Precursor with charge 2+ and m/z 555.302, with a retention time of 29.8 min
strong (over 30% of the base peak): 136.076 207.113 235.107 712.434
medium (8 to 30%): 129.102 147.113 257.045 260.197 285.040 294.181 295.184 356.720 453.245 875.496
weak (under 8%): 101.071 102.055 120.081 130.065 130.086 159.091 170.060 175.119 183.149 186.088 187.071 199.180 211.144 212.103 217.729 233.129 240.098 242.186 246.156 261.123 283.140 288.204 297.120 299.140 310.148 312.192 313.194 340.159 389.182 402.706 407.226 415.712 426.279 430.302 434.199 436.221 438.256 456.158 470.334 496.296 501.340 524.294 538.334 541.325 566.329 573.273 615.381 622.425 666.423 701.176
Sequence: AYYPNAGLIK, firm
Modified residues: none; Calculated mass: 1108.5917 Da; Matched intensity: 65%; Organism: Homo sapiens; Observed mass: 1108.589 Da; Peptide ends: one end was not made by the enzyme
Assignments: 147.113 = y1+ +K, 260.197 = y2+ +I, 430.302 = y4+ +GL, 501.340 = y5+ +A, 615.381 = y6+ +N, 712.434 = y7+ +P, 356.720 = y7++, 875.496 = y8+ +Y, 438.256 = y8++, 235.107 = b2+ +AY, 129.102 = y1-H2O+, 130.086 = y1-NH3+, 242.186 = y2-H2O+, 207.113 = a2+, 186.088 = internal-NA, 212.103 = internal-PN, 233.129 = internal-YP-CO, 261.123 = internal-YP, 283.140 = internal-PNA, 340.159 = internal-PNAG, 453.245 = internal-PNAGL, 566.329 = internal-PNAGLI, 136.076 = imm Y

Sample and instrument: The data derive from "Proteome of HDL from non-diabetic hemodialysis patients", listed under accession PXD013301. The specimen is from Homo sapiens. Conditions of this sample: material: HDL from plasma; clinical group: hemodialysis, non-diabetic. The peptides come from proteins digested with trypsin. Measurements were performed with Q Exactive as the instrument.